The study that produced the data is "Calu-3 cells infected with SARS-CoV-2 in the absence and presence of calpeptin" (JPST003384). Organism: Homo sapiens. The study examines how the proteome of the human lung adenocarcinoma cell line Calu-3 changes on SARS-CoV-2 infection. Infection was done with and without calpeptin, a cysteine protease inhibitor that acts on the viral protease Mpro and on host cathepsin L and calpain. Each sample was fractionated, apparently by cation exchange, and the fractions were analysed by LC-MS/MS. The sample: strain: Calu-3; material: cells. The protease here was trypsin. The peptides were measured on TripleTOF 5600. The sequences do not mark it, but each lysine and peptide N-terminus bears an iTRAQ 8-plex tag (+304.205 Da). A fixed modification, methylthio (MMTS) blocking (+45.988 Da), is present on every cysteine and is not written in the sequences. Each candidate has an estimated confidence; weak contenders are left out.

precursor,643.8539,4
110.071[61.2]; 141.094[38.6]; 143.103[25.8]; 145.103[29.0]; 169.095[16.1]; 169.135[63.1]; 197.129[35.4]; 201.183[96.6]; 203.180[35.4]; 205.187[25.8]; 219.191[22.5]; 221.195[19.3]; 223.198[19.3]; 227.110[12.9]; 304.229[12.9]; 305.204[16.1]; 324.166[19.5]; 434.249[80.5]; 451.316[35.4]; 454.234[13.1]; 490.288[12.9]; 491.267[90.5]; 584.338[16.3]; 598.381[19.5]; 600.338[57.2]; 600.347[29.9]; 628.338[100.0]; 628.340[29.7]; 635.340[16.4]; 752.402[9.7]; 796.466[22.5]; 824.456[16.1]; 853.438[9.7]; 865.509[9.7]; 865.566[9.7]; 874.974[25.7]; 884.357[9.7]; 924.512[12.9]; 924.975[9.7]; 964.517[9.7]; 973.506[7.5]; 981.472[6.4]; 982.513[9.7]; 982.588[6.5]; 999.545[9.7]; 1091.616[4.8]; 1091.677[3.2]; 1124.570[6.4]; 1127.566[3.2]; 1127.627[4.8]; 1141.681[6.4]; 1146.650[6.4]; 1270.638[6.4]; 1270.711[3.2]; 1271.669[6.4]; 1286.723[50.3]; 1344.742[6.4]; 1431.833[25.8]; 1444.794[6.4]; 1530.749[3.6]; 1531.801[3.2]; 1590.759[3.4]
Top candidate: EGHPVTSEPSRPEPAVFK
Confidence: fairly high, 90%
Modifications: only the fixed ones; Formula: C101[13C]14H182N30[15N]2O34; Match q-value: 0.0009; Protein: Thiosulfate sulfurtransferase (TST, Q16762); Taxon: Homo sapiens; Measured neutral mass: 2571.386 Da
Fragment annotation: imm. H = 110.071, b1+ = 434.249, y1+ = 451.316, b2+ = 491.267, y2+ = 598.381, a3+ = 600.338, b3+ = 628.338, b5+ = 824.456, y13++ = 874.974, y14++ = 924.512, y15-NH3++ = 964.517, y10+ = 1431.833